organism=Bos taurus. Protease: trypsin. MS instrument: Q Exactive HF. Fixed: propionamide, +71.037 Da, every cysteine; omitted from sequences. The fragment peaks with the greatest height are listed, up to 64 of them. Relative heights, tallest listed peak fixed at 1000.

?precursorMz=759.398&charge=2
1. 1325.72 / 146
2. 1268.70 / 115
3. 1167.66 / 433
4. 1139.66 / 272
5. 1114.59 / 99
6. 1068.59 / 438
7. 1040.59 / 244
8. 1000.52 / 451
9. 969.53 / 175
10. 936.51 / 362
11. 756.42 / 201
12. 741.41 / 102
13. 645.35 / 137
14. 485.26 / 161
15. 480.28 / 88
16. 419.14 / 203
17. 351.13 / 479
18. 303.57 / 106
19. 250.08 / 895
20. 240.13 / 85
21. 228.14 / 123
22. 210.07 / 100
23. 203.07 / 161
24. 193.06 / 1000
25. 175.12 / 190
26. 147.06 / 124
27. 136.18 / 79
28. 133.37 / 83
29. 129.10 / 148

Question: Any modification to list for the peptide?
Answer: No, there is none to report.

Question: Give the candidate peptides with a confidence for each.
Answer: INNFRPNIVVTGC, firm, 99%

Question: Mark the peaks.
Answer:
193.06: y1
250.08: y2
351.13: y3
1068.59: b9
1167.66: b10
1139.66: a10
969.53: b8
485.26: b8(2+)
1325.72: b12
645.35: b5
228.14: b2
1268.70: b11

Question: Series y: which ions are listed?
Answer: y1, y2 and y3.

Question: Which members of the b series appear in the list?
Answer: b2, b5, b8, b9, b10, b11 and b12.